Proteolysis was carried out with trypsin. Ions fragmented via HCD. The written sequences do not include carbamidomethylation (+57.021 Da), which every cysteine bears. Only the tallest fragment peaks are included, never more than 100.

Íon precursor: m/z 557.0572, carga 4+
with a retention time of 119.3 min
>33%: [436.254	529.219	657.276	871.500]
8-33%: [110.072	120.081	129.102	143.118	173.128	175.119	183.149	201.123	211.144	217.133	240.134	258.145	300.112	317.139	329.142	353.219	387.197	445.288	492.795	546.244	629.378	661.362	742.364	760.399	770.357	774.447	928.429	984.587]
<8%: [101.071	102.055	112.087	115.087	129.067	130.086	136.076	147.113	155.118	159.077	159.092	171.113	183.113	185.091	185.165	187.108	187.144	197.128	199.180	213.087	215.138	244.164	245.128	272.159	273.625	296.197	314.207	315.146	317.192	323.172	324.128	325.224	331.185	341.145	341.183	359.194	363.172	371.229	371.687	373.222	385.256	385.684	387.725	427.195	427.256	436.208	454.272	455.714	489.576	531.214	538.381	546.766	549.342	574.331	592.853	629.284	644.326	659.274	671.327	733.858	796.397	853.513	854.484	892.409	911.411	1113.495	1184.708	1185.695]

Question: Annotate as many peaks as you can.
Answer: 175.119 = y1; 317.192 = y3; 445.288 = y4; 574.331 = y5; 661.362 = y6; 331.185 = y6++; 774.447 = y7; 387.725 = y7++; 871.500 = y8; 436.254 = y8++; 984.587 = y9; 492.795 = y9++; 549.342 = y10++; 1184.708 = y11; 592.853 = y11++; 317.139 = b2; 529.219 = b4; 657.276 = b5; 329.142 = b5++; 770.357 = b6; 385.684 = b6++; 436.208 = b7++; 928.429 = b8; 300.112 = b2-NH3; 911.411 = b8-NH3; 455.714 = b8-H2O++; 629.284 = a5; 742.364 = a6; 143.118 = internal GL-CO; 159.077 = internal TG; 171.113 = internal GL; 173.128 = internal LS-CO; 183.113 = internal LS-H2O; 183.149 = internal LP-CO; 185.091 = internal PD-CO; 187.144 = internal LT-CO; 197.128 = internal LT-H2O; 201.123 = internal LS; 211.144 = internal LP; 213.087 = internal PD; 215.138 = internal LT; 240.134 = internal EK-H2O; 258.145 = internal EK; 272.159 = internal LTG; 296.197 = internal LSL-H2O; 314.207 = internal LSL; 341.145 = internal PDQ; 359.194 = internal TGLS; 371.229 = internal GLSL; 101.071 = imm(Q); 102.055 = imm(E); 112.087 = imm(R-NH3)

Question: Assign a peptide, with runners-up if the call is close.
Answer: CRPDQLTGLSLLPLSEKAAR (confidence 99%)

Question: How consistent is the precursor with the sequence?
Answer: Referenced to the computed m/z of 557.0572, the error is 0.0 ppm.

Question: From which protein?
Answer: Plectin (PLEC, Q15149), residues 3336 to 3355.

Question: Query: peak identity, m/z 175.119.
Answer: The peak at m/z 175.119 is assigned to y1, which represents the last residue (R), charge 1+.